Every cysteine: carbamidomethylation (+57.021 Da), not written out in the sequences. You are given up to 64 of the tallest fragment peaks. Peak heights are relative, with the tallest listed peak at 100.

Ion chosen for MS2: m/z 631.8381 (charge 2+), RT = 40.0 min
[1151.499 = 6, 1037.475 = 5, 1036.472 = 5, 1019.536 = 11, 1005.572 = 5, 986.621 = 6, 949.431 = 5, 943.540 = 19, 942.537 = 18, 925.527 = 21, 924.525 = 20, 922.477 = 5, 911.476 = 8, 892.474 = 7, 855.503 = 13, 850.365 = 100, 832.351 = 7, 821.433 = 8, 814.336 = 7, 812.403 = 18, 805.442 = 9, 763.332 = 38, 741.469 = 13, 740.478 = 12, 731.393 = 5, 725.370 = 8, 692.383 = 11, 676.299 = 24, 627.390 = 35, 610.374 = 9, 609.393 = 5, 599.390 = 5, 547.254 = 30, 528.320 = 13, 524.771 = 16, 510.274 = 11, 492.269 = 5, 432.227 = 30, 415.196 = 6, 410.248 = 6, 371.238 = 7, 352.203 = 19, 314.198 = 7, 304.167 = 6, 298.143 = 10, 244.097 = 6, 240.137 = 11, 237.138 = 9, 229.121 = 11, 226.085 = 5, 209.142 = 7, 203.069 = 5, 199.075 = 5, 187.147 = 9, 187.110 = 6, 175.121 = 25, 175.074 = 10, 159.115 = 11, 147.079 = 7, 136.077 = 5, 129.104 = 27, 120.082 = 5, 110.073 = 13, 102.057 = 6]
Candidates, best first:
  TIHVSPGNYFK (confidence 0.90)
Modified residues: none | Calculated mass: 1261.6455 Da | Intensity explained: 17% | Bond coverage: 5 of 10 | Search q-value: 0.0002 | Precursor neutral mass: 1261.662 Da | Order not shown by the fragments: T1-I2, P6-G7, N8-K11
Fragment matches: 725.370 (y6); 812.403 (y7); 911.476 (y8); 524.771 (y9 2+); 352.203 (b3); 692.383 (b7); 129.104 (y1-H2O); 187.147 (a2); 110.073 (H immonium); 120.082 (F immonium); 136.077 (Y immonium)
Likely co-fragmented peptide: KALNTVIDSVSSEDQER/3 at m/z 630.99, with 175.121 (y1); 304.167 (y2); 432.227 (y3); 528.320 (b5); 547.254 (y4); 627.390 (b6); 676.299 (y5); 740.478 (b7); 763.332 (y6); 850.365 (y7); 855.503 (b8); 942.537 (b9); 949.431 (y8); 1036.472 (y9); 1151.499 (y10)

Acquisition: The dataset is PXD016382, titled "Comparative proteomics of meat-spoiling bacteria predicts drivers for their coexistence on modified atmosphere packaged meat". Experimental condition: material: bacterial cells; medium: meat simulation medium; time: exponential growth phase. Protease: trypsin. Which instrument and fragmentation? Q Exactive HF-X and HCD.